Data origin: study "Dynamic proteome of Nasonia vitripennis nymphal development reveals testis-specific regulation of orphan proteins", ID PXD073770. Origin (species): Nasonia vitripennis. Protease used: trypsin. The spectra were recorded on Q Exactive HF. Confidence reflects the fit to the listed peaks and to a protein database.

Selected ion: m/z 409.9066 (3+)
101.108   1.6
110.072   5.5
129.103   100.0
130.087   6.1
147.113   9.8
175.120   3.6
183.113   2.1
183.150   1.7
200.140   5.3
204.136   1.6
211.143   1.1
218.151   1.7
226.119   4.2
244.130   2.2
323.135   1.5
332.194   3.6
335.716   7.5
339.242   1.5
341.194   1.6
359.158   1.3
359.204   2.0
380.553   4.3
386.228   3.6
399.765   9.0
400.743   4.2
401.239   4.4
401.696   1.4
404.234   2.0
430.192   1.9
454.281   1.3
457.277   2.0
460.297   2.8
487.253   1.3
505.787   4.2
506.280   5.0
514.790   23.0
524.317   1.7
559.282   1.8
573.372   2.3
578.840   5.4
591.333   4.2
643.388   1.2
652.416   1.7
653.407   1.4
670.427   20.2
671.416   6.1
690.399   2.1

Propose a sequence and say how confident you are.
AKDDKPLKNAK (confidence 0.99)

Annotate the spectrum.
101.108 K immonium; 129.103 y1-18; 130.087 y1-17; 147.113 y1; 183.113 b2-17; 183.150 PL-28 internal; 200.140 b2; 211.143 PL internal; 218.151 y2; 244.130 KD internal; 332.194 y3; 335.716 y6^2; 339.242 KPL internal; 359.158 KDD internal; 386.228 y10^3; 399.765 y7^2; 404.234 p-17^3; 430.192 b4; 457.277 y8^2; 487.253 KDDK internal; 505.787 b9^2; 506.280 y9-17^2; 514.790 y9^2; 524.317 PLKNA internal; 573.372 y5; 578.840 y10^2; 653.407 y6-17; 670.427 y6